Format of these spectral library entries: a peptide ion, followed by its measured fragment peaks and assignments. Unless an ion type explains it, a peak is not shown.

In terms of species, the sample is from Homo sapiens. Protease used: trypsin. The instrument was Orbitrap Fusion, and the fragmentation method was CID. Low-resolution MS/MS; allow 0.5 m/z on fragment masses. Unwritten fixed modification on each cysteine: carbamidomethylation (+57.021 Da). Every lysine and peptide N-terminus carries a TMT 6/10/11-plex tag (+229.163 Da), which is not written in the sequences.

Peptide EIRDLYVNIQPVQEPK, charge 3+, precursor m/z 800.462
{376.36, 4.7%} [y1]
{464.03, 9.3%} [y6++]
{473.42, 29.5%} [y2]
{474.34, 8.1%} [y2 isotope]
{560.04, 3.9%} [b7++]
{602.43, 6.2%} [y3]
{617.31, 22.7%} [b8++]
{673.67, 17.8%} [b9++]
{713.40, 6.2%} [y4-NH3]
{730.43, 10.7%} [y4]
{737.85, 100.0%} [b10++]
{829.41, 5.6%} [y5]
{899.54, 8.7%} [b13++]
{926.32, 36.8%} [y6]
{927.40, 21.6%} [y6 isotope]
{964.46, 28.4%} [y14++ or b14++]
{1473.81, 7.9%} [b10]
Est. probability: 99%

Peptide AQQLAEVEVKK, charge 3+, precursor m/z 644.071
{301.39, 15.4%} [b1]
{376.53, 39.2%} [y1]
{417.07, 80.7%} [y3++]
{429.45, 19.7%} [b2]
{481.56, 32.6%} [y4++]
{531.30, 100.0%} [y5++]
{557.45, 40.4%} [b3]
{595.59, 23.9%} [y6++]
{631.14, 34.1%} [y7++]
{670.47, 25.7%} [b4]
{687.64, 39.2%} [y8++]
{733.72, 33.5%} [y2]
{741.44, 22.4%} [b5]
{751.53, 30.3%} [y9++]
{778.13, 61.0%} [b10++]
{870.72, 78.4%} [b6]
Est. probability: 99%

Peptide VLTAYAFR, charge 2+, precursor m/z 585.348
{175.23, 9.8%} [y1]
{301.30, 23.8%} [a1]
{305.24, 15.8%} [y2-NH3]
{329.35, 40.9%} [b1]
{376.29, 13.0%} [y3-NH3]
{442.38, 19.8%} [b2]
{525.53, 6.6%} [b3-H2O]
{543.47, 17.0%} [b3]
{556.29, 9.6%} [y4]
{576.56, 31.1%} [precursor-H2O++]
{596.42, 6.6%} [b4-H2O]
{614.44, 44.0%} [b4]
{627.51, 18.3%} [y5]
{728.54, 42.4%} [y6]
{749.44, 6.5%} [a5]
{777.36, 52.8%} [b5]
{778.47, 7.8%} [b5 isotope]
{841.34, 86.8%} [y7]
{842.46, 20.9%} [y7 isotope]
{848.55, 100.0%} [b6]
Est. probability: 99%

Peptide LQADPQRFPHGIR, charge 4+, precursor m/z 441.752
{329.26, 24.5%} [b4++]
{343.34, 2.1%} [b1]
{345.28, 2.9%} [y3]
{370.01, 100.0%} [y9+++]
{471.28, 5.1%} [b2]
{542.36, 2.6%} [b3]
{554.51, 27.8%} [y9++]
{593.40, 2.2%} [b8++]
{657.31, 18.6%} [b4]
{658.36, 4.2%} [b4 isotope]
Est. probability: 99%

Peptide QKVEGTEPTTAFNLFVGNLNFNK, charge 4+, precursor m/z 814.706
{376.30, 44.6%} [y1]
{490.35, 40.0%} [y2]
{615.96, 61.0%} [b7++]
{637.38, 60.0%} [y3]
{751.34, 100.0%} [y4]
{752.38, 35.2%} [y4 isotope]
{800.83, 34.6%} [b11++]
{874.97, 29.8%} [b12++]
{931.48, 61.3%} [b13++]
{988.41, 58.6%} [b14++]
{1061.72, 60.7%} [b15++]
{1111.27, 93.7%} [b16++]
Est. probability: 99%